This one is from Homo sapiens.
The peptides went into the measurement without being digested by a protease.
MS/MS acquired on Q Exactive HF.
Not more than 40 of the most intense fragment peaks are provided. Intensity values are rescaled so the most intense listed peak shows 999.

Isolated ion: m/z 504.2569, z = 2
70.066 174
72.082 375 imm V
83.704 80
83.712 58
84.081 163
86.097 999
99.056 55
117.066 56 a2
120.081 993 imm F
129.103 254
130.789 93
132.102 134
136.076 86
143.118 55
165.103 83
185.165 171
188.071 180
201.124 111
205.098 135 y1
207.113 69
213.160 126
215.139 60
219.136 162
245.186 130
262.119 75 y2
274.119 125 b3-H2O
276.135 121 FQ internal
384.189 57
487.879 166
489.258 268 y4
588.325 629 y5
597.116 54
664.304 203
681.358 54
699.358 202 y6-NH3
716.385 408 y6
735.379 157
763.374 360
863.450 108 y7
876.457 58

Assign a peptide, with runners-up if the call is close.
* GSFQVRAGW (confidence 99%)

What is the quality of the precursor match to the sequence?
By calculation the m/z is 504.2565, which means an error of +0.8 ppm.

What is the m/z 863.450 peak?
Peak m/z 863.450 -> y7: the last 7 residues (FQVRAGW), charge 1+.

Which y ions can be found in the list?
y1, y2, y4, y5, y6 and y7.